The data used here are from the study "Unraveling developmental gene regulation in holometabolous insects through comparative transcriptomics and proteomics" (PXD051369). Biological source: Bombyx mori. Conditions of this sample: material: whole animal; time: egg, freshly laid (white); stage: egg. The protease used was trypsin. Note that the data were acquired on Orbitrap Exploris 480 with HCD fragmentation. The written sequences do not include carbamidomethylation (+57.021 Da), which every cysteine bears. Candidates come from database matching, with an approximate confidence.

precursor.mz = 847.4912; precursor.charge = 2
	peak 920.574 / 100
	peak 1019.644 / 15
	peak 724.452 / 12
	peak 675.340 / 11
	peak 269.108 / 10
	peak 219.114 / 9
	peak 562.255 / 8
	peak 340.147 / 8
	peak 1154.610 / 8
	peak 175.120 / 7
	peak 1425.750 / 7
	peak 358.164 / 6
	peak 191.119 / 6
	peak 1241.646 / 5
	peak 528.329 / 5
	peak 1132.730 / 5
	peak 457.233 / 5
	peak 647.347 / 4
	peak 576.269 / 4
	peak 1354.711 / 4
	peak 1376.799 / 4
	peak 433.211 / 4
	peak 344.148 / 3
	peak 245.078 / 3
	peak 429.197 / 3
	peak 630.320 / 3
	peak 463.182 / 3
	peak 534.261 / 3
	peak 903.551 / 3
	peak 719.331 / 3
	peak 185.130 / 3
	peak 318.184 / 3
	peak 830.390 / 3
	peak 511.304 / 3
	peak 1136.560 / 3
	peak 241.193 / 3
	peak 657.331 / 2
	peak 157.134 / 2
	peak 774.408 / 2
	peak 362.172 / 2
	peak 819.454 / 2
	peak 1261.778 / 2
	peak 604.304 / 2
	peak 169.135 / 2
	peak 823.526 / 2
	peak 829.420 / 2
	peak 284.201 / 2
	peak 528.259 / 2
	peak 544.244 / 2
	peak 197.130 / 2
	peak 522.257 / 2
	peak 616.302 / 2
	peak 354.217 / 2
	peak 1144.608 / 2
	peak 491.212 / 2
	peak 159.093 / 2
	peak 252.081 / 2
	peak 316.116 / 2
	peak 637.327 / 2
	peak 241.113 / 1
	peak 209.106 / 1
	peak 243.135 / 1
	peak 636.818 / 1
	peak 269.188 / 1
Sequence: AFVDELVPVPVPQKR (99%)
Modified residues: none | Molecular formula: C79H128N20O21 | Theoretical neutral mass: 1692.9563 Da | Mass error: +6.8 ppm | Intensity explained: 70% | Bond coverage: 10 of 14 | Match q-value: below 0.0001 | Order not shown by the fragments: A1-F2, P10-V11, P12-K14
Fragment matches: 175.120 y1 | 528.329 y4 | 724.452 y6 | 823.526 y7 | 920.574 y8 | 1019.644 y9 | 1132.730 y10 | 1261.778 y11 | 1376.799 y12 | 219.114 b2 | 318.184 b3 | 433.211 b4 | 562.255 b5 | 675.340 b6 | 774.408 b7 | 511.304 y4-NH3 | 903.551 y8-NH3 | 544.244 b5-H2O | 657.331 b6-H2O | 191.119 a2 | 534.261 a5 | 647.347 a6 | 169.135 int. VP-CO | 197.130 int. VP | 243.135 int. EL | 245.078 int. DE | 344.148 int. VDE | 354.217 int. PQK | 358.164 int. DEL | 362.172 int. FVD | 457.233 int. VDEL